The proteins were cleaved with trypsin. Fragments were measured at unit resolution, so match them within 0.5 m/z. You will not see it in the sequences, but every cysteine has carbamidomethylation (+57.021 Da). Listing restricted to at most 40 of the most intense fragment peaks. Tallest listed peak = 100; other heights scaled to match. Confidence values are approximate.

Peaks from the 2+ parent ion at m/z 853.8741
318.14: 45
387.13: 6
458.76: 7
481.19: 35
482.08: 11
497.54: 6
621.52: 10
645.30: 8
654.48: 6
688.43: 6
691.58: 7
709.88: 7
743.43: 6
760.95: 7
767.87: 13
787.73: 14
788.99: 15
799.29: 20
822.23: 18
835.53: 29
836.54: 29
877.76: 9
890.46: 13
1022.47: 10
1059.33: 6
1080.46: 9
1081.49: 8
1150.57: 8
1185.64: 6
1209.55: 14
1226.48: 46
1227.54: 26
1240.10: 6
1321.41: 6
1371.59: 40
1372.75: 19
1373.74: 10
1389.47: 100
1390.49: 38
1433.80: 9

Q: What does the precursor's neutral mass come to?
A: The m/z less the proton mass (1.00728), all multiplied by 2, is 1705.734 Da.

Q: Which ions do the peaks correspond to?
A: y3 +PSD (318.14); y4 +Y (481.19); y7 +NGF (799.29); y9 +M[+15.9949]I (1059.33); y12 +LTC (1433.80); b4 (387.13); b9 (1022.47); b11 +GF (1226.48); b12 +Y (1389.47); b8-H2O (890.46); b11-NH3 (1209.55); b12-H2O (1371.59); y4 M+1 (482.08); b11 M+1 (1227.54); b12-H2O M+1 (1372.75); b12 M+1 (1390.49)

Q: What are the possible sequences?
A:
#1 SVSLTCM[+15.9949]INGFYPSD (confidence 99%)

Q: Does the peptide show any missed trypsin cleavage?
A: Missed cleavages: none.